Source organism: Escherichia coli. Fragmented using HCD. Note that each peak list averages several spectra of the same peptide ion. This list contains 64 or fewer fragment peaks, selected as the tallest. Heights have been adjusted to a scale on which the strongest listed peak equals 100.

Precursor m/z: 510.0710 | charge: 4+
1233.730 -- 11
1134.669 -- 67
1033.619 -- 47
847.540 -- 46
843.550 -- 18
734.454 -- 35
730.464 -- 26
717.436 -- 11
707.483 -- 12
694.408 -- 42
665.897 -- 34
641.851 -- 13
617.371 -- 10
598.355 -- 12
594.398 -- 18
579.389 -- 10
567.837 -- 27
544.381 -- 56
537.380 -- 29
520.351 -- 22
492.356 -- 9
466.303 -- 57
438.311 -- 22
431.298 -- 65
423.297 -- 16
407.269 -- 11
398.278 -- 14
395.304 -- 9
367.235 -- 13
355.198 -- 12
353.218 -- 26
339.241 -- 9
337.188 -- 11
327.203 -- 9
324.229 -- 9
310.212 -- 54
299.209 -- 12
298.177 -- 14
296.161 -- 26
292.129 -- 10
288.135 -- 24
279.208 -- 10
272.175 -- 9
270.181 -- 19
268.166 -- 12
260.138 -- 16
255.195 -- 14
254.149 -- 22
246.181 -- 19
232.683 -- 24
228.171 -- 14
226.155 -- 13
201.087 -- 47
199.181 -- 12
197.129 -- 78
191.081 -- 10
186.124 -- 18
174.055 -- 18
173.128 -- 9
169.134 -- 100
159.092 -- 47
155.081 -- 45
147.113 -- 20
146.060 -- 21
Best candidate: VKPVLLGPVTWLW(kyn)LGKVK (85%); VKPVLLGPVTW(kyn)LWLGKVK (10%)
Localization is not certain.
Modified residues: oxidation to kynurenine on W13 | Chemical formula: C101H165N23O21 | Explained intensity: 52% | Protein match: 5-methyltetrahydropteroyltriglutamate--homocysteine methyltransferase (metE, P25665) | Protein's organism: Escherichia coli | Order not shown by the fragments: V1-K2, P3-L5, G15-K16
Fragment ions (best match):
ion	m/z
y1	147.113
imm. W	159.092
b2	228.171
y2	246.181
int(GPV)	254.149
int(LGP)	268.166
int(PVT)	298.177
int(LGK)	299.209
int(PVL)	310.212
int(GPVT)	355.198
int(LGPV)	367.235
int(LGKV)	398.278
b4-NH3	407.269
int(PVLL)	423.297
y4	431.298
int(KPVL)	438.311
b5-NH3	520.351
b5	537.380
y5	544.381
y9 2+	567.837
y10 2+	617.371
y11 2+	665.897
y12 2+	694.408
b7	707.483
y6-NH3	717.436
y6	734.454
y7	847.540
y8	1033.619
y9	1134.669
y10	1233.730